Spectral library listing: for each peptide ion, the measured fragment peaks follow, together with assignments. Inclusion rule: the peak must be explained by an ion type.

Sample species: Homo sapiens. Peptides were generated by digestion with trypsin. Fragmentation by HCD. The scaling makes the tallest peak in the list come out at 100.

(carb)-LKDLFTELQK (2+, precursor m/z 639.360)
(101.071,9) = Q immonium,
(120.081,32) = F immonium,
(129.102,100) = a1,
(130.086,27) = y1-NH3,
(147.113,32) = y1,
(201.123,22) = int DL-CO,
(229.118,26) = int DL,
(231.097,23) = int TE,
(231.113,16) = int FT-H2O,
(242.150,30) = int LQ,
(249.123,9) = int FT,
(257.160,31) = y2-H2O,
(258.144,67) = y2-NH3,
(268.165,34) = b2-NH3,
(275.171,37) = y2,
(285.192,26) = b2,
(344.182,11) = int TEL,
(357.213,10) = int KDL,
(360.155,19) = int FTE-H2O,
(376.186,20) = int DLF,
(378.165,14) = int FTE,
(383.192,65) = b3-NH3,
(388.255,46) = y3,
(400.218,17) = b3,
(477.234,11) = int DLFT,
(491.250,14) = int LFTE,
(517.297,22) = y4,
(618.345,43) = y5,
(765.414,51) = y6,
(878.498,27) = y7,
(976.496,7) = y8-NH3,
(993.523,56) = y8
Chance of being right: 95%

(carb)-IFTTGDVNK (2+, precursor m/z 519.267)
(120.081,26) = F immonium,
(129.102,100) = a1,
(130.086,6) = y1-NH3,
(147.113,10) = y1,
(157.097,31) = b1,
(185.092,5) = int TT-H2O,
(203.103,4) = int TT,
(214.119,3) = int VN,
(221.128,5) = int FT-CO,
(231.113,3) = int FT-H2O,
(244.129,10) = y2-NH3,
(249.123,9) = int FT,
(261.156,30) = y2,
(272.124,5) = int GDV,
(274.103,12) = int TGD,
(304.164,9) = b2,
(360.224,17) = y3,
(375.151,11) = int TTGD,
(387.204,3) = b3-H2O,
(432.216,8) = y8-H2O++,
(475.252,6) = y4,
(532.273,22) = y5,
(615.310,4) = y6-H2O,
(633.320,25) = y6,
(716.358,4) = y7-H2O,
(734.368,33) = y7,
(863.426,11) = y8-H2O,
(881.436,24) = y8
Chance of being right: 99%

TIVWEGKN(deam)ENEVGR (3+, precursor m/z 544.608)
(102.056,8) = E immonium,
(159.092,15) = W immonium,
(175.119,11) = y1,
(186.124,7) = int GK,
(187.145,100) = a2,
(215.140,40) = b2,
(232.141,7) = y2,
(258.162,8) = int VW-CO,
(286.157,13) = int VW,
(314.209,4) = b3,
(316.130,4) = int WE,
(331.210,7) = y3,
(415.197,3) = int VWE,
(502.245,16) = y9++,
(556.280,3) = y5-H2O,
(557.761,12) = y10-H2O++,
(566.766,11) = y10++,
(574.296,7) = y5,
(659.805,23) = y11++,
(703.340,15) = y6,
(709.340,39) = y12++,
(818.365,31) = y7,
(1003.482,12) = y9,
(1132.528,7) = y10
Chance of being right: 99%